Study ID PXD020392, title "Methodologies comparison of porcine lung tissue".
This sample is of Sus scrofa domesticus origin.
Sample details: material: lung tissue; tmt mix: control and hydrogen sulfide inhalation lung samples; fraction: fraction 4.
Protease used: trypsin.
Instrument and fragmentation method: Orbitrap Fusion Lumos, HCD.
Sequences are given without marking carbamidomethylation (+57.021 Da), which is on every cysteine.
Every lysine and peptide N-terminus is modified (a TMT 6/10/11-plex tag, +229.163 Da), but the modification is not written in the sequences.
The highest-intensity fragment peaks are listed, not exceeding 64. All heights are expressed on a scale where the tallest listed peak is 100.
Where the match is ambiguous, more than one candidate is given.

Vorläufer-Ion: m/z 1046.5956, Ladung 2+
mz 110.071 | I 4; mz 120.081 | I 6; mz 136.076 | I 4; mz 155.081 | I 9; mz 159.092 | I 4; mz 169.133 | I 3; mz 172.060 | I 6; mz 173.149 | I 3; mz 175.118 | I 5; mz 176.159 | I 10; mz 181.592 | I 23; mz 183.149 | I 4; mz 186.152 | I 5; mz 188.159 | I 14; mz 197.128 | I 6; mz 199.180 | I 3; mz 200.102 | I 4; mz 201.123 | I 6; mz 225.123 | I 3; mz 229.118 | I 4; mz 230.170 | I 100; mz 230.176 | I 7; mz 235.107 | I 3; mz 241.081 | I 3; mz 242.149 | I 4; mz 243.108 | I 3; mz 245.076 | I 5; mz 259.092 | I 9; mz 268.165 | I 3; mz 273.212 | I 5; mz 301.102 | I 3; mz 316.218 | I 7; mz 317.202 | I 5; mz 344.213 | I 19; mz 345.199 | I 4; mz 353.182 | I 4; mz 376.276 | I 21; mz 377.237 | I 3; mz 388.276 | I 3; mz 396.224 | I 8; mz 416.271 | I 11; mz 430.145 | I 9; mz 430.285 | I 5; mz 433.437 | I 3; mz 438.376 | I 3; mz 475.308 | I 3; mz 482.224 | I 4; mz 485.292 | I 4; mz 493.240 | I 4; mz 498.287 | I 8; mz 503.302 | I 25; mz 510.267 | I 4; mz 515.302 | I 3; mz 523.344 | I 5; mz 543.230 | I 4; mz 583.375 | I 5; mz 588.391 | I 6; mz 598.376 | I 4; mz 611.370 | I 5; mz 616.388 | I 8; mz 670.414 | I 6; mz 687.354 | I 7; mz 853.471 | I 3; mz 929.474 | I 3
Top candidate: NPGLQNLLLDDFFK - confident
PTMs: only the fixed ones
Formula: C92[13C]8H156N20[15N]2O26
Calculated monoisotopic mass: 2091.1770 Da
Precursor error: -0.2 ppm
Explained intensity: 38%
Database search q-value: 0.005
Assignments: 120.081 (imm(F)), 230.170 (intact tag), 316.218 (a1), 344.213 (b1), 376.276 (y1), 498.287 (b3), 523.344 (y2), 583.375 (a4), 611.370 (b4), 670.414 (y3), 853.471 (b6)